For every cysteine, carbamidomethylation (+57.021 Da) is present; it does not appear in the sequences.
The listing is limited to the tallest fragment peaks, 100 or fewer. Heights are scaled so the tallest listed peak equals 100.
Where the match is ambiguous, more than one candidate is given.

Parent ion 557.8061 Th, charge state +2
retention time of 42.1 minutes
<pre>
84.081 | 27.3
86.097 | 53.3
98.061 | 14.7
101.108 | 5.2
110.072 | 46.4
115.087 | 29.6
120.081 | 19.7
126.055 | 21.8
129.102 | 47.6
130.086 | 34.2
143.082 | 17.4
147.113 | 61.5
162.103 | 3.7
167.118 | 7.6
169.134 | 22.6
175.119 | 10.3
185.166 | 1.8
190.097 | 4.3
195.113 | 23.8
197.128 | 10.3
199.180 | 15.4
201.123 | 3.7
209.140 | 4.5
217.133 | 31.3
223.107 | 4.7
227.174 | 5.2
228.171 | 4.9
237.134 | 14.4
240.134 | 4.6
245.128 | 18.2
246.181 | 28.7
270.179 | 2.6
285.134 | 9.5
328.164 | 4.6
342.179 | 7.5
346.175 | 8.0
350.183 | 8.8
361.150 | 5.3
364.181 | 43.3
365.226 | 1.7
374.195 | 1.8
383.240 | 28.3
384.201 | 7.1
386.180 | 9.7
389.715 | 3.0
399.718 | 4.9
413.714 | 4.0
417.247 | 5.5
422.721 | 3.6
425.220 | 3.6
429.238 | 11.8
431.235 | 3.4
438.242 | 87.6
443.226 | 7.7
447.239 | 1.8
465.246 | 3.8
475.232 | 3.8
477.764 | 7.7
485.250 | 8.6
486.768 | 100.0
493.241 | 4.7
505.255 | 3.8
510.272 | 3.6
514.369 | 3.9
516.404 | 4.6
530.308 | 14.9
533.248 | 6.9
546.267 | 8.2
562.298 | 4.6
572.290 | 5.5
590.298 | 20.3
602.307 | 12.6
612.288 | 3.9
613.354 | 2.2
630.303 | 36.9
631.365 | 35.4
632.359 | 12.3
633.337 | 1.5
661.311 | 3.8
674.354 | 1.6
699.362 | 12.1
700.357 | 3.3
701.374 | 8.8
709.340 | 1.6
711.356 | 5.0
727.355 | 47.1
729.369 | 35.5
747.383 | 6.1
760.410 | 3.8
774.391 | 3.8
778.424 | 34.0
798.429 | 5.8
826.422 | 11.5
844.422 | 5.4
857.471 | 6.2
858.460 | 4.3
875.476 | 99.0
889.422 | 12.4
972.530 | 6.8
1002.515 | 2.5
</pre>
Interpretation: [+43.0058]-VPPFTFHVK
Estimated confidence: almost certain
Modified residues: carbamylation on the N-terminus
Formula: C55H79N13O12
Calculated monoisotopic mass: 1113.5971 Da
Organism: Homo sapiens
Measured neutral mass: 1113.598 Da
Order taken from the database: F4-T5
Interpreted peaks: {"147.11": "y1 +K", "246.18": "y2 +V", "383.24": "y3 +H", "530.31": "y4 +F", "778.42": "y6 +FT", "389.72": "y6++", "875.48": "y7 +P", "438.24": "y7++", "972.53": "y8 +P", "486.77": "y8++", "143.08": "b1 +[+43.0058]-V", "240.13": "b2 +P", "129.10": "y1-H2O", "130.09": "y1-NH3", "228.17": "y2-H2O", "365.23": "y3-H2O", "760.41": "y6-H2O", "857.47": "y7-H2O", "429.24": "y7-H2O++", "477.76": "y8-H2O++", "115.09": "a1", "167.12": "internal-PP-CO", "195.11": "internal-PP", "209.14": "internal-HV-CO", "217.13": "internal-PF-CO", "237.13": "internal-HV", "245.13": "internal-PF", "285.13": "internal-FH", "328.16": "internal-PFT-H2O", "342.18": "internal-PPF", "346.18": "internal-PFT", "384.20": "internal-FHV", "386.18": "internal-TFH", "443.23": "internal-PPFT", "485.25": "internal-TFHV", "493.24": "internal-PFTF", "533.25": "internal-FTFH", "590.30": "internal-PPFTF", "630.30": "internal-PFTFH", "727.36": "internal-PPFTFH", "729.37": "internal-PFTFHV", "84.08": "immonium K-NH3", "101.11": "immonium K", "110.07": "immonium H", "120.08": "immonium F"}

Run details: Taxon: Homo sapiens. Protease used: trypsin. Note that fragmentation was by HCD.